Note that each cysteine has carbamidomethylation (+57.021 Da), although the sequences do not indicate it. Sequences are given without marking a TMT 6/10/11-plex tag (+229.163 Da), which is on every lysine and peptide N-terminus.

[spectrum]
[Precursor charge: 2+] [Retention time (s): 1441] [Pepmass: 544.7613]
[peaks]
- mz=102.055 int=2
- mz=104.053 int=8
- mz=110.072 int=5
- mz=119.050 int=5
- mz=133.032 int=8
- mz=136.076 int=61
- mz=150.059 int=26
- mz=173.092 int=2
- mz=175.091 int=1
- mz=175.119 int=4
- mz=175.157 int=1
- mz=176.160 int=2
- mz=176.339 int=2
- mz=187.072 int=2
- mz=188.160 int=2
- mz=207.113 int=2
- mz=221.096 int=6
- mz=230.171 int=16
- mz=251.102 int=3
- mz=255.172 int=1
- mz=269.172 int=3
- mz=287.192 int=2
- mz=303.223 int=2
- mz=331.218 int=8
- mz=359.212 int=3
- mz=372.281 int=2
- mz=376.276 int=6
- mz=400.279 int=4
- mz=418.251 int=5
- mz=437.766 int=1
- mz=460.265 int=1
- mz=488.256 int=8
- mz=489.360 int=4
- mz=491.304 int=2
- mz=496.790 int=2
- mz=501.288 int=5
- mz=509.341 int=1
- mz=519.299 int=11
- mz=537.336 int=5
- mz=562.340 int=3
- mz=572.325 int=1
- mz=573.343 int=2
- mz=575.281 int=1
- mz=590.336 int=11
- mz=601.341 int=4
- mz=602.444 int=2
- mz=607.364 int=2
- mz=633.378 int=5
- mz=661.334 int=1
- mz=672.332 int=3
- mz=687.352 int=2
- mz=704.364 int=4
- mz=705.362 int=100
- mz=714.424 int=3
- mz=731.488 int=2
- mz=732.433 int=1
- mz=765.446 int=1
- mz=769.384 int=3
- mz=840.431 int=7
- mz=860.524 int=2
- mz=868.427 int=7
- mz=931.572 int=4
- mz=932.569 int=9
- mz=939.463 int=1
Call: TSTADYAM [0.99]
Calculated monoisotopic mass: 1087.5059 Da
Mass error: +2.0 ppm
Backbone bonds with an ion: 7 of 7
Protein match: Fibrinogen gamma chain (FGG, P02679)
Precursor neutral mass: 1087.508 Da
Annotated peaks:
  104.053 imm M
  136.076 imm Y
  150.059 y1
  173.092 int(TA)
  187.072 int(AD)
  221.096 y2
  230.171 whole tag
  303.223 a1
  331.218 b1
  418.251 b2
  491.304 a3
  501.288 b3-H2O
  519.299 b3
  562.340 a4
  572.325 b4-H2O
  590.336 b4
  687.352 b5-H2O
  705.362 b5
  840.431 a6
  868.427 b6
  939.463 b7

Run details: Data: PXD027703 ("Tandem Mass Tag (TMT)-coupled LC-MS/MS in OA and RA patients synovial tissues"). Source organism: Homo sapiens. Enzyme: trypsin. The instrument in this experiment was Q Exactive; ions were fragmented by HCD.